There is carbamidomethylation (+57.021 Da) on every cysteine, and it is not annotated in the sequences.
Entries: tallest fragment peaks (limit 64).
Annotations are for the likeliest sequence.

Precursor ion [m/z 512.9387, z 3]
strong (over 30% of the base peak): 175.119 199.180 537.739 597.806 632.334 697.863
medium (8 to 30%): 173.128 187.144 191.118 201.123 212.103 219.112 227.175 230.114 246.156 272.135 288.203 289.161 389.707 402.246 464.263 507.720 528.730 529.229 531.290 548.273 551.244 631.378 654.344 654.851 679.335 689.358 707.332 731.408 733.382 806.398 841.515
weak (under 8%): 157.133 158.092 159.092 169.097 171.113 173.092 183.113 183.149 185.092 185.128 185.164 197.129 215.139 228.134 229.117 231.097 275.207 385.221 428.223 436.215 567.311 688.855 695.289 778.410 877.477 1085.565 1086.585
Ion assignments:
175.119: y1 +R
289.161: y2 +N
402.246: y3 +I
531.290: y4 +E
632.334: y5 +T
731.408: y6 +V
548.273: y9^2 +NE[Cation:Na]V
597.806: y10^2 +V
654.344: y11^2 +L
697.863: y12^2 +S
733.382: y13^2 +A
230.114: b3 +AAS
707.332: b7
806.398: b8 +V
158.092: y1-NH3
272.135: y2-NH3
385.221: y3-NH3
688.855: y12-H2O^2
212.103: b3-H2O
679.335: a7
778.410: a8
173.128: internal-SL-CO
183.113: internal-SL-H2O
201.123: internal-SL
228.134: internal-IN
231.097: internal-TE
654.851: y11^2 13C
Suggested sequence: AASLVNEVVTEINR plus a sodium ion in place of a proton (+21.982 Da), site not determined 0.90
Species: Ruegeria pomeroyi

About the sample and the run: Species listed for the study: Alteromonas macleodii and Ruegeria pomeroyi DSS-3. Sample details: strain: DSS-3; material: cells; medium: acetate. Digestion enzyme: trypsin. Acquired on Orbitrap Fusion.